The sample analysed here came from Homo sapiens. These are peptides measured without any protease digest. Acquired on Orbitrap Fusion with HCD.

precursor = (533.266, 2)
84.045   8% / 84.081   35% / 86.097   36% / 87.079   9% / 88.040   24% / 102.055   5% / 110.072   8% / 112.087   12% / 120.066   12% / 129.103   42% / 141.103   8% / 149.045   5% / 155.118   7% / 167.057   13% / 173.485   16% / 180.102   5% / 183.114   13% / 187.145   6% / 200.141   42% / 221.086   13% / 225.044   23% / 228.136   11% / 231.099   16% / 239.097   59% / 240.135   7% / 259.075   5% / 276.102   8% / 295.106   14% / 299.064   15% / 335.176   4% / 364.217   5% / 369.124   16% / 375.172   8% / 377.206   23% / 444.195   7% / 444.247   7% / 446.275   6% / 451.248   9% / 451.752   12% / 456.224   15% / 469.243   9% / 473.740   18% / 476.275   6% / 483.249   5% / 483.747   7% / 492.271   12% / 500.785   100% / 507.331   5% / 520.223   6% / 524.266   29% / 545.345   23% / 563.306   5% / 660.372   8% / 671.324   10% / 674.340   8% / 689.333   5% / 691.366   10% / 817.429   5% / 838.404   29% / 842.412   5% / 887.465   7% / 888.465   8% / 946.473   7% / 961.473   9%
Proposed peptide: NLM[+15.9949]QSVKET
Est. probability: 99%
Competing matches: none in contention
Modified residues: oxidation on M3 | Elemental formula: C43H76N12O17S | Explained intensity: 36% | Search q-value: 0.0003 | Source protein: Vinculin (VCL, P18206) | Residues: 1097-1105 | Measured neutral mass: 1064.517 Da | Residues the ladder does not order: N1-L2
Peak assignments:
84.05,E-H2O immonium
84.08,K-NH3 immonium
86.10,L/I immonium
102.06,y1-H2O
120.07,y1
200.14,a2
228.14,b2
231.10,y2-H2O
375.17,b3
377.21,y3
444.25,int. SVKE
473.74,b8++
476.28,y4
524.27,p-H2O++
563.31,y5
671.32,b6-H2O
674.34,y6-NH3
689.33,b6
691.37,y6
817.43,b7
838.40,y7
946.47,b8